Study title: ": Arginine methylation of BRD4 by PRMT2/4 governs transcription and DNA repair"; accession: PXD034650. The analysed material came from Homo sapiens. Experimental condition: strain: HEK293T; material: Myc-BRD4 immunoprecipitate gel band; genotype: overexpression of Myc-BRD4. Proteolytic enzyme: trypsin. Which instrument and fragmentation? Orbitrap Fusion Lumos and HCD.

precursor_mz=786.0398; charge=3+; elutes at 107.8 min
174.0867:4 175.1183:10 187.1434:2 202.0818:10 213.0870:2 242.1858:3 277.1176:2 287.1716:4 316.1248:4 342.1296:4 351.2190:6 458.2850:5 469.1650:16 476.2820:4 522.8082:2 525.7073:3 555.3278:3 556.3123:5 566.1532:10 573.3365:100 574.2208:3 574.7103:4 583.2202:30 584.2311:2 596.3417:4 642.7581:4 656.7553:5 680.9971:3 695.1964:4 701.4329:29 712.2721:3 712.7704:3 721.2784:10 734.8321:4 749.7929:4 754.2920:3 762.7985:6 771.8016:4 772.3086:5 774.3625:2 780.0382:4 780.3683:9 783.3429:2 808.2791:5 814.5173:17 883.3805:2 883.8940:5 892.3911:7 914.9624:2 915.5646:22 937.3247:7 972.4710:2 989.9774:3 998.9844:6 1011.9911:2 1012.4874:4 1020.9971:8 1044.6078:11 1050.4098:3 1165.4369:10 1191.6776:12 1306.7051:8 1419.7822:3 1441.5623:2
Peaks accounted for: y1 175.1183, y4 476.2820, y5 573.3365, y5 2+ 287.1716, y6 701.4329, y6 2+ 351.2190, y7 814.5173, y8 915.5646, y8 2+ 458.2850, y9 1044.6078, y9 2+ 522.8082, y10 1191.6776, y10 2+ 596.3417, y11 1306.7051, y12 1419.7822, y15 2+ 914.9624, y16 2+ 972.4710, y17 2+ 1020.9971, y17 3+ 680.9971, b2 202.0818, b3 316.1248, b6 695.1964, b7 808.2791, b8 937.3247, b9 1050.4098, b10 1165.4369, b15 2+ 892.3911, y5-H2O 555.3278, y5-NH3 556.3123, y17-H2O 2+ 1011.9911, y17-NH3 2+ 1012.4874, b15-H2O 2+ 883.3805, a2 174.0867, precursor-H2O 3+ 780.0382, precursor-NH3 3+ 780.3683, internal PD 213.0870, internal LK 242.1858, internal FE 277.1176
Best candidate: NSNPDEIEIDFETLKPSTLR + a calcium ion in place of two protons (+37.947 Da) (site open)
Match probability: 90%